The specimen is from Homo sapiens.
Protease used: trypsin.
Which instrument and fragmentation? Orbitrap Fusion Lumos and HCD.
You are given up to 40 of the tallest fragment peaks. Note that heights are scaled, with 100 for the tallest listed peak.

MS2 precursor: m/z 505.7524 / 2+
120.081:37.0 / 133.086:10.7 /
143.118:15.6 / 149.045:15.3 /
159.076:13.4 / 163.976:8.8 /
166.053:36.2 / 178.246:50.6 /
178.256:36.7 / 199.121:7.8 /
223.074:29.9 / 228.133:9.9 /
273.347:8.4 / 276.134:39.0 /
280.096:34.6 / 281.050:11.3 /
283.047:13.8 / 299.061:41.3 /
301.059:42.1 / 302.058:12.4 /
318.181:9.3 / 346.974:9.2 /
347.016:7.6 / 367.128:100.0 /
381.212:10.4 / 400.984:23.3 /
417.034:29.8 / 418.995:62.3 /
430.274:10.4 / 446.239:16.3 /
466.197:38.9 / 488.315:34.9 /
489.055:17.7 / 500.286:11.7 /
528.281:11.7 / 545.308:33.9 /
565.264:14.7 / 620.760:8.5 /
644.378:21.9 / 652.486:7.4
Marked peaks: imm. F = 120.081, a2 = 143.118, y2-CH4SO = 159.076, y1 = 166.053, y2 = 223.074, internal-QV = 228.133, internal-FQ = 276.134, y3 = 280.096, b3 = 318.181, y4 = 367.128, b4 = 446.239, y5 = 466.197, b5-NH3 = 528.281, b5 = 545.308, y6 = 565.264, b6 = 644.378
Candidates: {"GLFQVVSGGM[Oxidation]": 0.99}
Modified residues: oxidation on M10; Elemental formula: C44H71N11O14S; Calculated monoisotopic mass: 1009.4903 Da; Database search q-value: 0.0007; Source protein: Complement C1q subcomponent subunit A (C1QA, P02745); Order taken from the database: G1-F3